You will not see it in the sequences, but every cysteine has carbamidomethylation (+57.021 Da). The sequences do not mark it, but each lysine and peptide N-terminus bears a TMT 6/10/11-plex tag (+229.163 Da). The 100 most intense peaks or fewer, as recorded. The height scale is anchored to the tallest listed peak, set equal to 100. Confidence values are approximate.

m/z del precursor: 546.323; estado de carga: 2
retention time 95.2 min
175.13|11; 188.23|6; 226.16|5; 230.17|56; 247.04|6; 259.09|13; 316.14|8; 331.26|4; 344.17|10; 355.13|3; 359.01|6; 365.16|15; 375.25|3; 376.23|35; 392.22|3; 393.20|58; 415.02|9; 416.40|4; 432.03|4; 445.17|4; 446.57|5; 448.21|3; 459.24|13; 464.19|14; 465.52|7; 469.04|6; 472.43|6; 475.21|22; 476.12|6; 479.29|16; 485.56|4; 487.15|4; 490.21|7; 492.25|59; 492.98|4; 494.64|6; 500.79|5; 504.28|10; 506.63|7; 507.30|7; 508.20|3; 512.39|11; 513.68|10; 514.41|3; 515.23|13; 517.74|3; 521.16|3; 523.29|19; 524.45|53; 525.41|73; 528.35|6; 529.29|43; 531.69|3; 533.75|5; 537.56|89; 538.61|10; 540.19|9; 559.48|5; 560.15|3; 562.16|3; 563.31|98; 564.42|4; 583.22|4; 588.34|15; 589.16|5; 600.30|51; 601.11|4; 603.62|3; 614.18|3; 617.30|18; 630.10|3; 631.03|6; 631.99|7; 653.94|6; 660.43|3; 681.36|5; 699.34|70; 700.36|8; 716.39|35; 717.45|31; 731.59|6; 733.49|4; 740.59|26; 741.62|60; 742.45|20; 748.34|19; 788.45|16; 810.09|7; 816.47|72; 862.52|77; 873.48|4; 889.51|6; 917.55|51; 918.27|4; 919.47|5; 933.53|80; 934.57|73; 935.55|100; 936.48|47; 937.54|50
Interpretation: YVAPGVTR
Conf.: 99%
Monoisotopic mass: 1090.6338 Da | Bond coverage: 7 of 7 | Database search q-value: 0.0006 | Species: Rattus norvegicus | Precursor neutral mass: 1090.631 Da | Termini: one end was not made by the enzyme | Residues whose order the peaks leave open: none
What each peak is: b3 563.31, prec-H2O++ 537.56, b6 816.47, y7 699.34, b2 492.25, b1 393.20, b7 917.55, y6 600.30, y5 529.29, b2-NH3 475.21, a6 788.45, a1 365.16, a2 464.19, y2-NH3 259.09, y1 175.13, y7 isotope 700.36, b2-NH3 isotope 476.12, a7 889.51, y7-H2O 681.36, y6 isotope 601.11, b3 isotope 564.42, b4 660.43, y3 375.25

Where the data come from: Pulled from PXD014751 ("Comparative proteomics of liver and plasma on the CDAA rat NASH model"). The sample originates from Rattus norvegicus. Peptides were generated by digestion with trypsin. Measured on Orbitrap Fusion Lumos (CID). Expect fragment mass errors of up to 0.5 m/z.